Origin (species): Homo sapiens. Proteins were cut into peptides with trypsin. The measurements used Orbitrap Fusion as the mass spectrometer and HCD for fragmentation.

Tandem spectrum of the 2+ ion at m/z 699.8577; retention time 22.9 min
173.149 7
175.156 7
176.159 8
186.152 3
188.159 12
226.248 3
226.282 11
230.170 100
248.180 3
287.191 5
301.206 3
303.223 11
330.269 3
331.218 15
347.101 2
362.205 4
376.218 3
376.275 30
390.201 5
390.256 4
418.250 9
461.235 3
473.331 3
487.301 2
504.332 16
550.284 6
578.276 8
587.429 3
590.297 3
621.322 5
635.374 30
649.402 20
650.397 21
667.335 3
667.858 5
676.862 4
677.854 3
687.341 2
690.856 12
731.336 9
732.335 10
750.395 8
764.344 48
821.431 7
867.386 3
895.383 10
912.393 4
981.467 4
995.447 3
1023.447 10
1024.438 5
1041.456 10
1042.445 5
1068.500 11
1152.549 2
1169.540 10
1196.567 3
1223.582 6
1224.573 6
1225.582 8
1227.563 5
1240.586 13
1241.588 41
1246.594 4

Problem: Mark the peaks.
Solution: 376.275: y1, 504.332: y2, 635.374: y3, 750.395: y4, 821.431: y5, 981.467: y6, 1068.500: y7, 331.218: b1, 418.250: b2, 578.276: b3, 764.344: b5, 895.383: b6, 1023.447: b7, 303.223: a1, 390.256: a2, 550.284: a3, 867.386: a6, 995.447: a7, 690.856: p-H2O 2+, 347.101: int C[Carbamidomethyl]AD, 230.170: cleaved tag

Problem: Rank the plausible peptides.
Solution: [TMT6plex]-TSC[Carbamidomethyl]ADMQK[TMT6plex], firm

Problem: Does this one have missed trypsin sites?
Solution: Zero.

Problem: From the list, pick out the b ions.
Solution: b1, b2, b3, b5, b6 and b7.

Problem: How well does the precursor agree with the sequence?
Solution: The expected m/z is 699.8597, making the error -2.9 ppm.